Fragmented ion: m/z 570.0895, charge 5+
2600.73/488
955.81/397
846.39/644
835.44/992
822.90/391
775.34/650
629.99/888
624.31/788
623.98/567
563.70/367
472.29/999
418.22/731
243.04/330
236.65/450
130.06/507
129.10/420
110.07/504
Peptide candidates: {"KMVDWDAIQAFRDHALNPEHPVTR": 0.60}
Identified fragments:
| m/z | ion |
|---|---|
| 472.29 | y4 |
| 236.65 | y4++ |
| 835.44 | y7 |
| 418.22 | y7++ |
| 629.99 | y16+++ |
| 775.34 | b6 |
| 846.39 | b7 |
| 110.07 | imm H |

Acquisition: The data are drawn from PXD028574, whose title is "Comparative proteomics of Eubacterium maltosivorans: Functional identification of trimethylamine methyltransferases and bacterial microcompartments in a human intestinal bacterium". Material from Eubacterium maltosivorans was analysed. Sample details: material: cells; medium: basal medium with 2.5 g/L peptone and 2.5 g/L yeast extract; time: late exponential phase. For digestion, trypsin was used. Acquisition details: instrument Orbitrap Exploris 480, fragmentation HCD.